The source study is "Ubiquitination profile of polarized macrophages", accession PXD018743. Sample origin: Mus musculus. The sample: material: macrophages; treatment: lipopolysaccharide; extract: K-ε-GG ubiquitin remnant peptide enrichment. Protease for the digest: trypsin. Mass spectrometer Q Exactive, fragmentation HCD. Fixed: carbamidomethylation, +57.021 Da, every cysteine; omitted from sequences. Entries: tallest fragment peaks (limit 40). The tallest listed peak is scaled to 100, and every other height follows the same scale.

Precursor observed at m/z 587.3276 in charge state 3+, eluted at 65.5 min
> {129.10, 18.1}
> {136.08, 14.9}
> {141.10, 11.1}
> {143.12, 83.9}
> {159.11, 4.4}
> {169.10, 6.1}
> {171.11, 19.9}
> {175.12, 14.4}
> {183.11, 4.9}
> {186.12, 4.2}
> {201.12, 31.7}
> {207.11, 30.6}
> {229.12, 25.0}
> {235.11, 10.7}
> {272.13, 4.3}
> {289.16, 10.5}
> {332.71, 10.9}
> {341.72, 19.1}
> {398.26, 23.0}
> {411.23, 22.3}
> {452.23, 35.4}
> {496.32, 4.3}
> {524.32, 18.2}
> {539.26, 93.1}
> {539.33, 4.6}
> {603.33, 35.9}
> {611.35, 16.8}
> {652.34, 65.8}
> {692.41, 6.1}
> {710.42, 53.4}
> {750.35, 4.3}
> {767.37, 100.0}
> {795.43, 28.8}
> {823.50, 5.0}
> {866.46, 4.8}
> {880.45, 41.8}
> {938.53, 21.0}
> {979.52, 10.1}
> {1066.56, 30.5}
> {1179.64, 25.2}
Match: GLPAK(+114.04)LSVLDLSYNR
Estimated confidence: very strong, 99%
Modified residues: a diglycine remnant of ubiquitin on K5
Error: -1.1 ppm
Matched intensity: 79%
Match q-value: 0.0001
Protein: Monocyte differentiation antigen CD14 (Cd14, P10810)
Location: 288-302
Fragment annotation:
> {129.10, 18.1} [?]
> {136.08, 14.9} [immonium Y]
> {141.10, 11.1} [internal-PA-CO]
> {143.12, 83.9} [a_2+]
> {159.11, 4.4} [?]
> {169.10, 6.1} [internal-PA]
> {171.11, 19.9} [b_2+]
> {175.12, 14.4} [y_1+]
> {183.11, 4.9} [internal-LS-H2O]
> {186.12, 4.2} [?]
> {201.12, 31.7} [internal-LS]
> {207.11, 30.6} [?]
> {229.12, 25.0} [internal-LD]
> {235.11, 10.7} [?]
> {272.13, 4.3} [y_2-NH3+]
> {289.16, 10.5} [y_2+]
> {332.71, 10.9} [?]
> {341.72, 19.1} [?]
> {398.26, 23.0} [?]
> {411.23, 22.3} [internal-PAK(+114.04)]
> {452.23, 35.4} [y_3+]
> {496.32, 4.3} [?]
> {524.32, 18.2} [internal-LPAK(+114.04)]
> {539.26, 93.1} [y_4+]
> {539.33, 4.6} [?]
> {603.33, 35.9} [?]
> {611.35, 16.8} [internal-PAK(+114.04)LS]
> {652.34, 65.8} [y_5+]
> {692.41, 6.1} [?]
> {710.42, 53.4} [internal-PAK(+114.04)LSV]
> {750.35, 4.3} [?]
> {767.37, 100.0} [y_6+]
> {795.43, 28.8} [y_13++]
> {823.50, 5.0} [?]
> {866.46, 4.8} [?]
> {880.45, 41.8} [y_7+]
> {938.53, 21.0} [?]
> {979.52, 10.1} [y_8+]
> {1066.56, 30.5} [y_9+]
> {1179.64, 25.2} [y_10+]